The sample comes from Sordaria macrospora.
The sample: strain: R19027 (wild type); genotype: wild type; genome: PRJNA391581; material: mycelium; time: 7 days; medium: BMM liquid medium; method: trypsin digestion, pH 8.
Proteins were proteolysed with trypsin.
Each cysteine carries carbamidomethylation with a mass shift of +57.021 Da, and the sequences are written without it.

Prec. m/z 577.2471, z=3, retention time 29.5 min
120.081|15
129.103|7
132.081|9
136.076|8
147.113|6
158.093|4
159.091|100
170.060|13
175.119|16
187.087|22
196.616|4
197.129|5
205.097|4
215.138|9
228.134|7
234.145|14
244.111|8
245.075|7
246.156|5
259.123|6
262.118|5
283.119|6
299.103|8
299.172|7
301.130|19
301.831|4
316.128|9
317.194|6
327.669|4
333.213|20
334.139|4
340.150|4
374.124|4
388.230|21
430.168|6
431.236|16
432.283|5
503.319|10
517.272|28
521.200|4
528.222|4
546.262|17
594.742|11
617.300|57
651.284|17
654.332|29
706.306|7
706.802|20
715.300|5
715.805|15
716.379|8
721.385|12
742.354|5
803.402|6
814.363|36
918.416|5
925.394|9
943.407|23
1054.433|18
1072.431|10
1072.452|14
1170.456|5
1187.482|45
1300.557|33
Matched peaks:
ion	m/z
y1 +R	175.119
y2 +A	246.156
y3 +A	317.194
y4 +A	388.230
y5 +E	517.272
y6 +H	654.332
y6²⁺	327.669
y7 +C	814.363
y8 +E	943.407
y9 +E	1072.452
y10 +D	1187.482
y11 +L	1300.557
y12²⁺ +E	715.300
b3 +GGW	301.130
b4 +E	430.168
y1-NH3	158.093
y8-H2O	925.394
y9-H2O	1054.433
y10-NH3	1170.456
b3-H2O	283.119
DE internal	245.075
WE internal	316.128
imm(W)	159.091
Putative peptide: GGWELDEECHEAAAR (prob. 99%)
Mods: only the fixed ones
Chemical formula: C71H104N22O27S
Monoisotopic mass: 1728.7162 Da
Intensity explained: 52%
Protein: Nudix hydrolase domain-containing protein (SMACR_02487, A0A8S8ZLI0)
Observed mass: 1728.719 Da
Residues the ladder does not order: G1-W3